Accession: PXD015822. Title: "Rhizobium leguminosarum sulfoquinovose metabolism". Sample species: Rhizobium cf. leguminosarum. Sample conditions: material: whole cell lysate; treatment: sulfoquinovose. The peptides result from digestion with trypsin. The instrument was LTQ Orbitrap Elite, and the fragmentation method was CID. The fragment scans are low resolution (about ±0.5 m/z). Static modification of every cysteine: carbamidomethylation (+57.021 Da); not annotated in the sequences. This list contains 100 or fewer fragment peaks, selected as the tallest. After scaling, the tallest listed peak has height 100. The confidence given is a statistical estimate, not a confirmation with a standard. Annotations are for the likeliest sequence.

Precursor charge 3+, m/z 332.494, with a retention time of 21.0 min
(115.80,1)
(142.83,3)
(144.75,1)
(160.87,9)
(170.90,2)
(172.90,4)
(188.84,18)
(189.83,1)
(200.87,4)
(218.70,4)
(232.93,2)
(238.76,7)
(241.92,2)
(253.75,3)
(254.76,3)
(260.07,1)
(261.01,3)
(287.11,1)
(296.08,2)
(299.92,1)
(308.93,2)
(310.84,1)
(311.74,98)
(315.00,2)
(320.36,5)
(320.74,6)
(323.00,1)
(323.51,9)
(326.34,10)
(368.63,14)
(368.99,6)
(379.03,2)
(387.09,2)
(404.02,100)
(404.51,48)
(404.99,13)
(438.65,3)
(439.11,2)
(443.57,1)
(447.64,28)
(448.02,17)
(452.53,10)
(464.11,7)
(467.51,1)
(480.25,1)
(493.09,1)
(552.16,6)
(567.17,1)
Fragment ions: y6^2+ at 368.63, y7^2+ +A at 404.02, y8^2+ +S at 447.64, b2 +TS at 188.84
Leading candidate: TSAYGHFGR
Match confidence: high
Other possibilities: nothing close
Modifications: none
Molecular formula: C44H62N14O13
Cleavages seen: 3 of 8
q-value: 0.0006
Observed mass: 994.460 Da
Order not shown by the fragments: Y4-R9